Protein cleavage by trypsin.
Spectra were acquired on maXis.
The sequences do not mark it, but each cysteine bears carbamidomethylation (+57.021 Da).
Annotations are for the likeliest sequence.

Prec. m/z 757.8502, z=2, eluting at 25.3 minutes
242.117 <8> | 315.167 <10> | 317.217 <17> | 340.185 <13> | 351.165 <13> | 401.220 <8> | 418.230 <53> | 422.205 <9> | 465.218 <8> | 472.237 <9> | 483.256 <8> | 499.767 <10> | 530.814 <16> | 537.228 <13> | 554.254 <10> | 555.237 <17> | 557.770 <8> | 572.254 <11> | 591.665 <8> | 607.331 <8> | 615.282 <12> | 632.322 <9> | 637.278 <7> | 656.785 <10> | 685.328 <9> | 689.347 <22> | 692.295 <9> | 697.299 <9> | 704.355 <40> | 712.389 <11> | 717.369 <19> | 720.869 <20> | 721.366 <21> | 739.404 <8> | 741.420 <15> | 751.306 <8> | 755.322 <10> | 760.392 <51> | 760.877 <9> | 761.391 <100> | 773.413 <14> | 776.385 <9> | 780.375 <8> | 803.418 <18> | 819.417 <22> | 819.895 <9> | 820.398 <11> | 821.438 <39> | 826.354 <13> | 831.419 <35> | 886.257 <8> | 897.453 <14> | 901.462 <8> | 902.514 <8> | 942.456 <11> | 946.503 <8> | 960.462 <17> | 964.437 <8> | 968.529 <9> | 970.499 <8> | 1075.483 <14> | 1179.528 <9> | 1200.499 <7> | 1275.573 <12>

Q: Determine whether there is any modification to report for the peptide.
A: Yes, the peptide carries cyclisation to pyroglutamate on the N-terminus.

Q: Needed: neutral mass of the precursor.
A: The expression (m/z − 1.00728) × 2 evaluates to 1513.686 Da.

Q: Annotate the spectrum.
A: y3 (317.217) | b4-H2O (422.205) | b5-H2O (537.228) | b5 (555.237) | y6 (632.322) | y7 (689.347) | b7 (755.322) | y8 (760.392) | b8 (826.354) | y9 (831.419) | y10-H2O (942.456) | y10 (960.462) | y11 (1075.483) | y13 (1275.573)

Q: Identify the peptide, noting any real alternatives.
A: [-17.0265]-QKAEDEAAGEADGLK 0.99

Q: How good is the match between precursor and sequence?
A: Theoretical m/z = 757.8521, thus error = -2.5 ppm.

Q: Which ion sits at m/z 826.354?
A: m/z 826.354 is identified as b8, representing the first 8 residues (QKAEDEAA), charge 1+.

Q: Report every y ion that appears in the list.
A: y3, y6, y7, y8, y9, y10, y11 and y13.